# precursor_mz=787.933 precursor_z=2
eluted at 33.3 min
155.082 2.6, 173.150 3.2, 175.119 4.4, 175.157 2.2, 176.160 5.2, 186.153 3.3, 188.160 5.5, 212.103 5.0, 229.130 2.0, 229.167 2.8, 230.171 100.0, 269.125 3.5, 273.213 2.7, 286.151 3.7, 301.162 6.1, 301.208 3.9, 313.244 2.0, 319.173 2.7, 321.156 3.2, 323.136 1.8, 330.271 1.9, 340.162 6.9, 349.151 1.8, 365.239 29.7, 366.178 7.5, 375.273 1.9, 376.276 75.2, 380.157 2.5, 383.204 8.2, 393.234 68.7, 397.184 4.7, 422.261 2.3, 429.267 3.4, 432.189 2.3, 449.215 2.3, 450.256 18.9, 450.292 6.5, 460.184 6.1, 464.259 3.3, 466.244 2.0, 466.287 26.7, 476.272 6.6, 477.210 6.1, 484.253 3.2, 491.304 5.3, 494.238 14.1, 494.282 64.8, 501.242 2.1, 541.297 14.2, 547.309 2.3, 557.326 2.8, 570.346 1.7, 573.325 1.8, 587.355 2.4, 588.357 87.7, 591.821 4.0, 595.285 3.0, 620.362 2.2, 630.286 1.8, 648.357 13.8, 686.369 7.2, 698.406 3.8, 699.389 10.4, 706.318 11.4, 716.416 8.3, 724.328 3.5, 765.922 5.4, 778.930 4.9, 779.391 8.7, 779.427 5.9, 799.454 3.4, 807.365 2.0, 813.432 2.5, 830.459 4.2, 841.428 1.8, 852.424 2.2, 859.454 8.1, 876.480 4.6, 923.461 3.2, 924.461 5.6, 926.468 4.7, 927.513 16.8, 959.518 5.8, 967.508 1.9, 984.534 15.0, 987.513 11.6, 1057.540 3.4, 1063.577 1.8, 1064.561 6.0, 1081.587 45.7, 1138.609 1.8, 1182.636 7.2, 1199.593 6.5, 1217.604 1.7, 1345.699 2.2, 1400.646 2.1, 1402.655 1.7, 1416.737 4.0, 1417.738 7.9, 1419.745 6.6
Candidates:
1. [TMT6plex]-YTPGPNQPDK[TMT6plex]	0.99
PTMs: a TMT 6/10/11-plex tag on the N-terminus and a TMT 6/10/11-plex tag on K10; Chemical formula: C65[13C]8H113N15[15N]2O21; Calculated mass: 1573.8506 Da; Matched intensity: 76%; Species: Drosophila melanogaster
Annotated peaks: internal-PG at 155.082, internal-PN at 212.103, cleaved tag at 230.171, internal-GPN at 269.125, internal-PNQ at 340.162, a1 at 365.239, internal-PGPN at 366.178, y1 at 376.276, b1 at 393.234, internal-GPNQ at 397.184, y6++ at 464.259, a2 at 466.287, b2-H2O at 476.272, y7-NH3++ at 484.253, y2 at 491.304, internal-PGPNQ at 494.238, b2 at 494.282, y8++ at 541.297, y3-H2O at 570.346, b3-H2O at 573.325, y3 at 588.357, y9++ at 591.821, a4 at 620.362, b4 at 648.357, y4-H2O at 698.406, y4-NH3 at 699.389, y4 at 716.416, parent-H2O++ at 778.930, parent-NH3++ at 779.427, y5-NH3 at 813.432, y5 at 830.459, b6 at 859.454, y6 at 927.513, a7 at 959.518, y7-NH3 at 967.508, y7 at 984.534, b7 at 987.513, y8-H2O at 1063.577, y8-NH3 at 1064.561, y8 at 1081.587, y9 at 1182.636, b9 at 1199.593

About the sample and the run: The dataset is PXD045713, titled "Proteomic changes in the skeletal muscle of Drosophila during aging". The sample was sourced from Drosophila melanogaster. Sample details: run type: fraction series; strain: w1118; material: thorax (skeletal muscle), male; mixed conditions: age 1 week and 8 weeks; fraction: 15. Protein digestion was performed with trypsin. The peptide ions were fragmented by HCD; the mass spectrometer was Orbitrap Fusion.